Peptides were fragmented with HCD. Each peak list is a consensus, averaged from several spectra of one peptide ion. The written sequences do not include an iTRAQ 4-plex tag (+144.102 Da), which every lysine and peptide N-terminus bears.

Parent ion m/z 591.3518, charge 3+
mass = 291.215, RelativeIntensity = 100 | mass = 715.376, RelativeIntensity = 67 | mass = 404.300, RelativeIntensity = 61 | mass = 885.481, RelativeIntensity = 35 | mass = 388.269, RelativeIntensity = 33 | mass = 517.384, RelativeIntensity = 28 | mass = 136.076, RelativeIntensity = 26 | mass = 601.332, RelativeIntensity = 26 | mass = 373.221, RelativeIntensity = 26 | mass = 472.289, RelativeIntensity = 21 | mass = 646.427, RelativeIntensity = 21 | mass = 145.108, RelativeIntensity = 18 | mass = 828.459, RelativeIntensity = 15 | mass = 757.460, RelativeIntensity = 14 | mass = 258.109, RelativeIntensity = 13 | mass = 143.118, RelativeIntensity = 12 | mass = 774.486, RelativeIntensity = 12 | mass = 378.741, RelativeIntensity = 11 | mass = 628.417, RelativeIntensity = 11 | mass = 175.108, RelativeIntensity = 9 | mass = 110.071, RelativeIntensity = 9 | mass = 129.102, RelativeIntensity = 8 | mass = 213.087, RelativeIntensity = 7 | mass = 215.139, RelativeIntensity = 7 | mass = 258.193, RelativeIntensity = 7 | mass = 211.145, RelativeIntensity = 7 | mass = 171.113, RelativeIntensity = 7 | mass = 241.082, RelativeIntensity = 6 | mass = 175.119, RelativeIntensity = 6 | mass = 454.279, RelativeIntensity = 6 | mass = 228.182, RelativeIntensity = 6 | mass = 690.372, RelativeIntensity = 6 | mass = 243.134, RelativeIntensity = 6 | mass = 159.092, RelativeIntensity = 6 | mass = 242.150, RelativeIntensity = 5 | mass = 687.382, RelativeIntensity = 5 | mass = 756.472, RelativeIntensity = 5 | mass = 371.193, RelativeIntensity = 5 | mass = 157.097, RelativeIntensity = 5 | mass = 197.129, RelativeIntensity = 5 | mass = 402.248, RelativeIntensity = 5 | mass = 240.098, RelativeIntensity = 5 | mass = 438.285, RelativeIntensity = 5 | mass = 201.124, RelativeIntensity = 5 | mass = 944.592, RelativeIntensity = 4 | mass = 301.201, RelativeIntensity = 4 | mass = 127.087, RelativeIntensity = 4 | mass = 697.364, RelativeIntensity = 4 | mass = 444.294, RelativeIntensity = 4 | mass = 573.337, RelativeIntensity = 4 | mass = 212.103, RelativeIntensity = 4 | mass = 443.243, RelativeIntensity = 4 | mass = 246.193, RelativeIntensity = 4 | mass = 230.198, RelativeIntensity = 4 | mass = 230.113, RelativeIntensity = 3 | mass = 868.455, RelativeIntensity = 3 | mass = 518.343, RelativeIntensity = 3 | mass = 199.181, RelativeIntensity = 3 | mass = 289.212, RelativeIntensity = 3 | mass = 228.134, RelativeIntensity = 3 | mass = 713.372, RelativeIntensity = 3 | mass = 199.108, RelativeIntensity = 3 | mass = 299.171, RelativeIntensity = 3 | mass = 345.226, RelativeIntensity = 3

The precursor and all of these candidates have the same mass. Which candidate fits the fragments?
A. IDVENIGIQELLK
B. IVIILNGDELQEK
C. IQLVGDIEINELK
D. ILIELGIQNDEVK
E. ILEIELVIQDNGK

The answer is A, IDVENIGIQELLK. Number of matched b and y ions: 13 for A, 2 for B, 3 for C, 2 for D and 2 for E.

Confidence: almost certain
What each peak is:
ion	m/z
IG-CO internal	143.118
cleaved tag	145.108
IG internal	171.113
EL-CO internal	215.139
NI internal	228.134
QE-CO internal	230.113
a1	230.198
QE-H2O internal	240.098
IQ internal	242.150
EL internal	243.134
QE internal	258.109
b1	258.193
y1	291.215
GIQ internal	299.171
a2	345.226
IQE internal	371.193
b2	373.221
y5-H2O++	378.741
y2	404.300
b3-H2O	454.279
b3	472.289
y3	517.384
a4	573.337
b4	601.332
y4-H2O	628.417
y4	646.427
a5	687.382
b5-H2O	697.364
b5	715.376
y5-H2O	756.472
y5-NH3	757.460
y5	774.486
b6	828.459
b7-NH3	868.455
b7	885.481
y7	944.592